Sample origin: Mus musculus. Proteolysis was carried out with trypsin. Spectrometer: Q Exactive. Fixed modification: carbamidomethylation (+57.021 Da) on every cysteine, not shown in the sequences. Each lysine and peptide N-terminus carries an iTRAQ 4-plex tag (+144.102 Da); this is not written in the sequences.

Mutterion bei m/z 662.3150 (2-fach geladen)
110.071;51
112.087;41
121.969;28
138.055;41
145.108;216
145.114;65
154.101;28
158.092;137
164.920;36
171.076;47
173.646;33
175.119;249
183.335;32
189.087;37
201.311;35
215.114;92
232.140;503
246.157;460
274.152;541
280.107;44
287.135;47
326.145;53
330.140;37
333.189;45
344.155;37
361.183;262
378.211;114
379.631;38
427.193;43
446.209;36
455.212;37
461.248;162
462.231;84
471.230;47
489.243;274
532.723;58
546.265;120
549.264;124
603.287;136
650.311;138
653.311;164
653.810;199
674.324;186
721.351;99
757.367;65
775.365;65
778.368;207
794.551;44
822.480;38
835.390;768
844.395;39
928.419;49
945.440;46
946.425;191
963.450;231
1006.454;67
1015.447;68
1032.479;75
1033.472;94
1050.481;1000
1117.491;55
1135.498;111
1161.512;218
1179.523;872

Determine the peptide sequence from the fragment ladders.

From precursor m/z 662.3150 and charge 2+, the neutral mass comes to 1322.615 Da.

In the y series, reading runs from the C-terminus and begins at water plus a proton (19.018):
y1 175.119: +156.101 = R
y2 232.140: +57.021 = G
y4 462.231: +230.091 = possibly E + T, or M + V (order not shown)
y5 549.264: +87.033 = S
y6 650.311: +101.047 = T
y7 721.351: +71.040 = A
y8 778.368: +57.017 = G
y9 835.390: +57.022 = G
y11 1050.481: +215.091 = possibly N + T, or Q + S (order not shown)
The whole peptide (MH+) lies 273.14 above the last y ion, matching E with the terminal +144.10

The b ions, taken from the N-terminus, build up from a proton (1.007):
b1 274.152: +273.145 = E with the terminal +144.10
b2 361.183: +87.031 = S
b3 489.243: +128.060 = Q
b4 546.265: +57.022 = G
b5 603.287: +57.022 = G
b6 674.324: +71.037 = A
b7 775.365: +101.041 = T
b9 963.450: +188.085 = possibly S + T (order not shown)
Spacing between the final b ion and MH+ minus water: 342.16 = possibly R + W (order not shown)

The complement of y 462.231 lies 101.05 from b 963.450: T
The complement of y 232.140 lies 129.04 from b 963.450: E

The matching sequence is ESQGGATSTEGR, which has a calculated mass of 1322.618 Da.

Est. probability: 99%
Annotation: 112.09: immonium R-NH3, 145.11: cleaved tag, 158.09: y1-NH3, 171.08: int TS-H2O, 175.12: y1, 189.09: int TS, 215.11: y2-NH3, 232.14: y2, 246.16: a1, 274.15: b1, 287.14: int GGAT, 330.14: int SQGG, 333.19: a2, 344.16: y3-NH3, 361.18: b2, 461.25: a3, 462.23: y4, 471.23: b3-H2O, 489.24: b3, 546.27: b4, 549.26: y5, 603.29: b5, 650.31: y6, 653.31: parent-H2O 2+, 653.81: parent-NH3 2+, 674.32: b6, 721.35: y7, 757.37: b7-H2O, 775.37: b7, 778.37: y8, 835.39: y9, 844.40: b8-H2O, 945.44: b9-H2O, 946.43: b9-NH3, 963.45: b9, 1032.48: y11-H2O, 1050.48: y11